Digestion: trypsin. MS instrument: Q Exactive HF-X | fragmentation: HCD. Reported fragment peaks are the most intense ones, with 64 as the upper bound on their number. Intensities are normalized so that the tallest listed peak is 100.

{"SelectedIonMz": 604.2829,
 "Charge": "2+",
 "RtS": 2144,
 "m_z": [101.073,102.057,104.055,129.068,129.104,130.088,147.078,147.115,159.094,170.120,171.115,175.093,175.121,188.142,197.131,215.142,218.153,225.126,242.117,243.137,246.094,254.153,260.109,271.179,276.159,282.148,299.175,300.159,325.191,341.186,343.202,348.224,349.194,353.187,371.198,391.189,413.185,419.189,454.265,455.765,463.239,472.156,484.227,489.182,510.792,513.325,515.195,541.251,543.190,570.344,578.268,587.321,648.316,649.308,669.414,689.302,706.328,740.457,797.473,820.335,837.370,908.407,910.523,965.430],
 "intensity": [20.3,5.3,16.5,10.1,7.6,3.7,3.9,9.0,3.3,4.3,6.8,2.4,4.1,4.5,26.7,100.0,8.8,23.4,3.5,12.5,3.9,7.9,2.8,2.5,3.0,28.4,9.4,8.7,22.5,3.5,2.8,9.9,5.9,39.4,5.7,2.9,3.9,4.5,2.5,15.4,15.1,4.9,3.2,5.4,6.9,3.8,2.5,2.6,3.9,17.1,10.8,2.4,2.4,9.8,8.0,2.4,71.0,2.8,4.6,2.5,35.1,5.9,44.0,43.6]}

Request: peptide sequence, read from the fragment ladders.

Precursor record: m/z 604.2829 | charge 2+ | neutral mass 1206.551 Da.

y ladder as read from the C-terminus, with water plus a proton (19.018) as the base:
y1 147.115: +128.097 = K
y2 218.153: +71.038 = A
y3 349.194: +131.041 = M
y4 463.239: +114.045 = N
y5 578.268: +115.029 = D
y6 649.308: +71.040 = A
y7 706.328: +57.020 = G
y8 837.370: +131.042 = M
y9 908.407: +71.037 = A
y10 965.430: +57.023 = G
Gap between the last y ion and the whole peptide (MH+): 242.13 = possibly E + L/I, or K + N

The b series goes from the N-terminus, and its starting value is a proton (1.007):
b2 243.137: +242.130 = possibly E + L/I, or K + N
b3 300.159: +57.022 = G
b4 371.198: +71.039 = A

Result: [242.130]GAMGADNMAK, incomplete where a mass is shown.

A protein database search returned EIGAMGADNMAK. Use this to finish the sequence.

EI weighs 242.127, for the gap of 242.130.
Total: 1206.537 Da calculated, 1206.551 Da from the precursor.

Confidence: very high
Peak assignments:
- int GA-CO, 101.073
- a1, 102.057
- immonium M, 104.055
- int GA, 129.068
- y1-H2O, 129.104
- y1-NH3, 130.088
- y1, 147.115
- int IG, 171.115
- a2, 215.142
- y2, 218.153
- b2-H2O, 225.126
- b2, 243.137
- int NM, 246.094
- int GAM, 260.109
- b3-H2O, 282.148
- b3, 300.159
- a4, 343.202
- y3, 349.194
- b4-H2O, 353.187
- b4, 371.198
- y8++, 419.189
- y4, 463.239
- b5-H2O, 484.227
- b6-H2O, 541.251
- y5, 578.268
- y6, 649.308
- y7-NH3, 689.302
- y7, 706.328
- y8-NH3, 820.335
- y8, 837.370
- y9, 908.407
- y10, 965.430